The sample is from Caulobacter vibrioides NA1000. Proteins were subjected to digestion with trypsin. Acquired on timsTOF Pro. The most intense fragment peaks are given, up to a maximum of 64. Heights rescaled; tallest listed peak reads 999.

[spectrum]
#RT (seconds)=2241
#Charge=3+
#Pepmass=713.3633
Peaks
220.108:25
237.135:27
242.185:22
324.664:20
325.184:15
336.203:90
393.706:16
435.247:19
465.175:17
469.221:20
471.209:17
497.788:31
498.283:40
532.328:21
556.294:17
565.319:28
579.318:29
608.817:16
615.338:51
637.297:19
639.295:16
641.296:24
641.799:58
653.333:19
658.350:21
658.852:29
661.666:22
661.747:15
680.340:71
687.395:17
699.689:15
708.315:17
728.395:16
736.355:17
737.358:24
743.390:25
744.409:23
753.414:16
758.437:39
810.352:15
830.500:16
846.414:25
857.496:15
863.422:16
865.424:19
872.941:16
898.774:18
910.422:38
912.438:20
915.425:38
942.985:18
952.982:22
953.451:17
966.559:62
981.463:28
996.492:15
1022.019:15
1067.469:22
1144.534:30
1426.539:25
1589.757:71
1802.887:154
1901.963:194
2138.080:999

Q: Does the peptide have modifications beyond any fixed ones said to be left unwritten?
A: No modifications to list.

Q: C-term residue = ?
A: R (arginine).

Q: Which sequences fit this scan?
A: VHVLTHGLHYASSVFEGER (secure)

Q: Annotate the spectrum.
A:
mz,ion
237.135,b2
336.203,b3
497.788,b9++
532.328,b5-H2O
579.318,b10++
637.297,y5
641.296,y11++
658.350,b12++
658.852,b12++ isotope
680.340,y18+++
687.395,b6
736.355,y6
744.409,b7
857.496,b8
910.422,y8
981.463,y9
1144.534,y10
1802.887,y16
1901.963,y17
2138.080,prec